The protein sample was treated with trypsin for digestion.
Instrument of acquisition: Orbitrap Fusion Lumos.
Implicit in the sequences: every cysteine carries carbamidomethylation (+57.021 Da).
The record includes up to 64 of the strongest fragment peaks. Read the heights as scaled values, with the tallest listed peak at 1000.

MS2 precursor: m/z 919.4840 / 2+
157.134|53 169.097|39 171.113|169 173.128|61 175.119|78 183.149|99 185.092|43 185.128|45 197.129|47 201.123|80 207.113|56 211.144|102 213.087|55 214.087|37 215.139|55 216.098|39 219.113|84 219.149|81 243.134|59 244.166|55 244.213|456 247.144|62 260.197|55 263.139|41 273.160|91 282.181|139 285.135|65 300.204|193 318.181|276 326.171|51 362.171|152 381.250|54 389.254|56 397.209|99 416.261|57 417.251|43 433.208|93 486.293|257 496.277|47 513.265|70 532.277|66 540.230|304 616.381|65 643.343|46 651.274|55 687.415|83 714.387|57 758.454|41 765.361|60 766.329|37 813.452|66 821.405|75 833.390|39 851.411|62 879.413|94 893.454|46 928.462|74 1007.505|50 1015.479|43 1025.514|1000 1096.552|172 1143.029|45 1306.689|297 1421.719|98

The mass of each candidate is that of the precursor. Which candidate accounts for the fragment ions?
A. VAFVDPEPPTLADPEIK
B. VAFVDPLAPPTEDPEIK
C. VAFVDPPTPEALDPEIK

Which one? B, VAFVDPLAPPTEDPEIK. b and y ion matches: 8 for A, 13 for B and 8 for C.

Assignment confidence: almost certain
Interpreted peaks:
m/z 157.134: internal-LA-28
m/z 169.097: internal-AP
m/z 171.113: b2
m/z 183.149: internal-PL-28
m/z 185.092: internal-DP-28
m/z 185.128: internal-LA
m/z 211.144: internal-PL
m/z 213.087: internal-DP
m/z 215.139: internal-EI-28
m/z 219.113: internal-AF
m/z 219.149: internal-FV-28
m/z 243.134: internal-EI
m/z 247.144: internal-FV
m/z 260.197: y2
m/z 282.181: internal-PLA
m/z 318.181: b3
m/z 326.171: internal-DPL
m/z 362.171: internal-FVD
m/z 389.254: a4
m/z 397.209: internal-DPLA
m/z 417.251: b4
m/z 433.208: internal-AFVD
m/z 486.293: y4
m/z 513.265: y9(2+)
m/z 532.277: b5
m/z 540.230: internal-PPTED
m/z 813.452: b8
m/z 928.462: y8
m/z 1007.505: y9-18
m/z 1025.514: y9
m/z 1096.552: y10
m/z 1306.689: y12
m/z 1421.719: y13